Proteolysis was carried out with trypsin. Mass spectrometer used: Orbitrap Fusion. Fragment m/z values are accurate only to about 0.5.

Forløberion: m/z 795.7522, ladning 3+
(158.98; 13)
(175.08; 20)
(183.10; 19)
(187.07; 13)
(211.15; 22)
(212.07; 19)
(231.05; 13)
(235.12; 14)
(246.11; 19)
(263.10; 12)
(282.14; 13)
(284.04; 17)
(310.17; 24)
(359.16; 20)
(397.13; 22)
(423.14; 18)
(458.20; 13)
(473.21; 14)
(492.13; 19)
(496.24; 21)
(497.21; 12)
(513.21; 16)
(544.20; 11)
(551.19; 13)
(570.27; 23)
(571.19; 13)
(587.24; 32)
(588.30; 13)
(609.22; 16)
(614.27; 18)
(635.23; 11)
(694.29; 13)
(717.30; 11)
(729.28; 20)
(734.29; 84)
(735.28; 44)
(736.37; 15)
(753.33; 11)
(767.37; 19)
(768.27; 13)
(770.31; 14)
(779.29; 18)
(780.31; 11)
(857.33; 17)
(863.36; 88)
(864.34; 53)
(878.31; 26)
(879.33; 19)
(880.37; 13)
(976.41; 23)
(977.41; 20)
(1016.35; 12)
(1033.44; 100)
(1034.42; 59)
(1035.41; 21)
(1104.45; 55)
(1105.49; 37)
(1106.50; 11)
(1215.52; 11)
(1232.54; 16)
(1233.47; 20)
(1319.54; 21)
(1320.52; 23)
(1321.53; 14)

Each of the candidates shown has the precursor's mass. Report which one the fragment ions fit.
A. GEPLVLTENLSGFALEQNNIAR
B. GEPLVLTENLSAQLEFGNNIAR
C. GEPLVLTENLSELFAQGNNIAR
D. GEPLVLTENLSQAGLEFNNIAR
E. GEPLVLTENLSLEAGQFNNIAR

Candidate D, GEPLVLTENLSQAGLEFNNIAR. Matching the b and y ions to the spectrum gives 15 for A, 14 for B, 13 for C, 18 for D and 14 for E.

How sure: 99%
Peak annotations:
158.98,a2
175.08,y1
187.07,b2
246.11,y2
284.04,b3
359.16,y3
397.13,b4
473.21,y4
496.24,b5
570.27,y5-NH3
587.24,y5
588.30,y5 isotope
609.22,b6
717.30,y6-NH3 or y13++
734.29,y6
735.28,y6 isotope
863.36,y7
864.34,y7 isotope
976.41,y8
1033.44,y9
1034.42,y9 isotope
1104.45,y10
1105.49,y10 isotope
1215.52,y11-NH3
1232.54,y11
1319.54,y12